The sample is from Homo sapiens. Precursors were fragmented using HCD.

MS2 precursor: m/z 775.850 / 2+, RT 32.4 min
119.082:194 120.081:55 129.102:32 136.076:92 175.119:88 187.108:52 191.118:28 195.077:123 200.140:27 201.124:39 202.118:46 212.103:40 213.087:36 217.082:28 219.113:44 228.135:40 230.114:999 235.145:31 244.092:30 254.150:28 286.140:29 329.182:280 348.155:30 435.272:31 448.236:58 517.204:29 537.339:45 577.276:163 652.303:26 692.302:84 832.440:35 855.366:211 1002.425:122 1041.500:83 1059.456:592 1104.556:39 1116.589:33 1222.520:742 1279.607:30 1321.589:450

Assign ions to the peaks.
175.119 y1 | 448.236 y3 | 577.276 y4 | 692.302 y5 | 855.366 y6 | 1059.456 y8 | 1222.520 y9 | 1321.589 y10 | 230.114 b2 | 329.182 b3 | 212.103 b2-18 | 213.087 b2-17 | 202.118 a2 | 200.140 int(QV-28) | 228.135 int(QV) | 120.081 imm. F | 136.076 imm. Y

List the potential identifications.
{"TQVYGFYDEC[Carbamidomethyl]LR": 0.99}

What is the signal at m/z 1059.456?
You are looking at y8 at m/z 1059.456, which corresponds to the last 8 residues (GFYDECLR), charge 1+.

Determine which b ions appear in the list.
b2 and b3.

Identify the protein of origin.
Serine/threonine-protein phosphatase 4 catalytic subunit (PPP4C, P60510), residues 121 to 132 (other genes whose proteins hold it: 2).